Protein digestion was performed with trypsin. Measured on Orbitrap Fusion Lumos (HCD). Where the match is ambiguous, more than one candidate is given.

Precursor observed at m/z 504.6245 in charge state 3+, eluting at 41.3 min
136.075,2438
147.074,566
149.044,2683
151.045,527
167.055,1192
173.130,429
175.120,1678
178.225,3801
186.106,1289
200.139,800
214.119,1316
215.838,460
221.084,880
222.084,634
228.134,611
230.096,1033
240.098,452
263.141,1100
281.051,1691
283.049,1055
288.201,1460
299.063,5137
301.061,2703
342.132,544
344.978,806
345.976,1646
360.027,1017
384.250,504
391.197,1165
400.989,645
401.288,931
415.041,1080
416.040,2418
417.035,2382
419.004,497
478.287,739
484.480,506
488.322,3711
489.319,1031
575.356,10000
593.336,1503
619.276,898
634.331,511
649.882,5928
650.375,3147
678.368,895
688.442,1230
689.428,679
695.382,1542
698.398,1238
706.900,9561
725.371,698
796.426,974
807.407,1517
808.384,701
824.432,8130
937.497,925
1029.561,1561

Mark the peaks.
- y1, 175.120
- y2, 288.201
- y3, 401.288
- y4, 488.322
- y5, 575.356
- y6, 688.442
- y9, 1029.561
- y10^2+, 593.336
- y11^2+, 649.882
- y12^2+, 706.900
- b2, 214.119
- b6, 695.382
- b7, 824.432
- b6-17, 678.368
- b7-17, 807.407
- int NI-28, 200.139
- int NI, 228.134
- int PDE, 342.132

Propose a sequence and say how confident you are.
VNIRPDEISSIIR
ID confidence: confident, 99%
Other candidates: none in contention